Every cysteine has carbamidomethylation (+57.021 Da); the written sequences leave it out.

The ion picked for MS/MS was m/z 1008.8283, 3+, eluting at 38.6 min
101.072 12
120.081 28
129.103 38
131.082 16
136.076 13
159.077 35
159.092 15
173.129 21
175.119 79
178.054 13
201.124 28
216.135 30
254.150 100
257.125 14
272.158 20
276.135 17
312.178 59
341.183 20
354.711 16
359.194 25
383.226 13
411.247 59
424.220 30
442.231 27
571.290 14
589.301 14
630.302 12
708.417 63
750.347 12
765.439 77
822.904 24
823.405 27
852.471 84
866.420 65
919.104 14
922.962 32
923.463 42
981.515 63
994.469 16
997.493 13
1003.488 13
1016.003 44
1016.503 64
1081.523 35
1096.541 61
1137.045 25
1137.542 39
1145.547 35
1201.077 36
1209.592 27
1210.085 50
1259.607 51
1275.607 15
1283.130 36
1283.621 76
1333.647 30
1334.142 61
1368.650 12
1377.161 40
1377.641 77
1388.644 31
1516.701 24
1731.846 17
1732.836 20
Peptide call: ASLSTFQQMWISKQEYDESGPSIVHR (99%)
Modified residues: none
Theoretical neutral mass: 3023.4447 Da
Precursor mass error: +6.1 ppm
Bond coverage: 21 of 25
Observed mass: 3023.463 Da
Fragment ions:
- Q immonium, 101.072
- F immonium, 120.081
- a2, 131.082
- Y immonium, 136.076
- b2, 159.077
- W immonium, 159.092
- int SL-CO, 173.129
- y1, 175.119
- int SL, 201.124
- int SK, 216.135
- b3-H2O, 254.150
- int QQ, 257.125
- b3, 272.158
- int FQ, 276.135
- y2, 312.178
- b4-H2O, 341.183
- y6++, 354.711
- b4, 359.194
- y7++, 383.226
- y3, 411.247
- b5-H2O, 442.231
- b6-H2O, 589.301
- y11++, 630.302
- y6, 708.417
- y13-NH3++, 750.347
- y7, 765.439
- y14++, 822.904
- y14++ iso1, 823.405
- y8, 852.471
- y15++, 866.420
- y16++, 922.962
- y16++ iso1, 923.463
- y9, 981.515
- b9, 994.469
- y17++, 1016.003
- y17++ iso1, 1016.503
- y18++, 1081.523
- y10, 1096.541
- y19-NH3++, 1137.045
- y19-NH3++ iso1, 1137.542
- y19++, 1145.547
- y20-NH3++, 1201.077
- y20++, 1209.592
- y20++ iso1, 1210.085
- y11, 1259.607
- y22++, 1333.647
- y22++ iso1, 1334.142
- y23-NH3++, 1368.650
- y23++, 1377.161
- y12, 1388.644
- y13, 1516.701
- y15, 1731.846
- y15 iso1, 1732.836

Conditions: Source organism: Homo sapiens. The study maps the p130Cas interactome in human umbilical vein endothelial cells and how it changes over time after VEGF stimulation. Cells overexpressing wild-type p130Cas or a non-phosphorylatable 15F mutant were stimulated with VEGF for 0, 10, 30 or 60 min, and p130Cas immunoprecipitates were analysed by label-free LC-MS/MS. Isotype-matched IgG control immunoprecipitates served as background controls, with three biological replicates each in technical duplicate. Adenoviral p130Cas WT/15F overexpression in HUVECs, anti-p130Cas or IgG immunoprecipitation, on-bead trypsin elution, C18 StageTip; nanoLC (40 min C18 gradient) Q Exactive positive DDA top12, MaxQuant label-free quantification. Conditions of this sample: strain: HUVEC; material: endothelial cell lysate immunoprecipitate; treatment: VEGF; time: 60 min; extract: control IP (mouse IgG); method: nanoLC-MS/MS Q Exactive, label-free DDA. Fragmentation technique: HCD.